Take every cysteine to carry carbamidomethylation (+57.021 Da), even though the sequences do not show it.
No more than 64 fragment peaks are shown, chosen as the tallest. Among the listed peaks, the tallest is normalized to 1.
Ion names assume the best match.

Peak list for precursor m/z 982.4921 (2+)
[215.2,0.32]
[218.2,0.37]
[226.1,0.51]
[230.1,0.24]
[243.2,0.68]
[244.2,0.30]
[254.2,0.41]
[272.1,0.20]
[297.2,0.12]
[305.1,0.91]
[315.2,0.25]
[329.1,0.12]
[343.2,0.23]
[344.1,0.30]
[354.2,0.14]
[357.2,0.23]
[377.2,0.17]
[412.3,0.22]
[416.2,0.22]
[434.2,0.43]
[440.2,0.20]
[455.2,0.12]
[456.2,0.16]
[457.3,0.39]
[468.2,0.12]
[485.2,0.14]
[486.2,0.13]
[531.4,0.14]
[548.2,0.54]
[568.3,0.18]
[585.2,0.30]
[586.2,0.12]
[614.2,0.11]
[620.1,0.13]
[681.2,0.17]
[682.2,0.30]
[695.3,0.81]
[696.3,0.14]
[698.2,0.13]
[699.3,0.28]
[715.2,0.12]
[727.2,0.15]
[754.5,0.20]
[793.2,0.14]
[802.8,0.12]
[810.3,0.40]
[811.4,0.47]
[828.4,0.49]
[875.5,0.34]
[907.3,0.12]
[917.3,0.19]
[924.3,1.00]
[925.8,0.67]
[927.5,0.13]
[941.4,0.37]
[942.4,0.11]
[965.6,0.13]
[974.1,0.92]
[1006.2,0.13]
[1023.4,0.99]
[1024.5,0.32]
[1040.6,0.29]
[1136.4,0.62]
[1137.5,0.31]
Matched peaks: y8 at 924.3 | y9 at 1023.4 | y3 at 305.1 | y6 at 695.3 | y17^2 at 925.8 | y10 at 1136.4 | y5 at 548.2 | b8 at 828.4 | b8-NH3 or y14^2 at 811.4 | y4 at 434.2 | b3-H2O at 254.2 | y7 at 810.3 | b5 at 457.3 | b9 at 941.4 | y2 at 218.2 | y16^2 at 875.5 | b2 at 215.2 | y9 13C at 1024.5 | y10 13C at 1137.5 | b7-NH3 at 682.2 | b6 at 585.2 | b10 at 1040.6 | b7 at 699.3 | a4 at 315.2 | b4 at 343.2 | y4-H2O at 416.2 | b3 at 272.1 | b5-NH3 at 440.2 | y13^2 at 754.5 | b6-NH3 at 568.3 | y7-NH3 at 793.2 | y6 13C at 696.3 | b6 13C at 586.2 | b9 13C at 942.4
Sequence: ITGANKNEIVNDFNESAK
Match probability: 99%
Modified residues: none | Formula: C83H134N24O31 | Mass error: +2.5 ppm | Source protein: Uncharacterized lipoprotein YcdA (ycdA, O34538) | Residues: 197-214 | Protein's organism: Bacillus subtilis | Observed mass: 1962.970 Da | Order not shown by the fragments: A17-K18

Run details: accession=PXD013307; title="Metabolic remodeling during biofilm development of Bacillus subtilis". The origin of the sample is Bacillus subtilis subsp. subtilis NCIB 3610 = ATCC 6051 = DSM 10. Experimental condition: strain: NCIB 3610; material: pellicle biofilm cells; time: 28 h. Digestion: trypsin. Fragmentation | HCD. Fragment masses are of low resolution, good to about 0.5 m/z.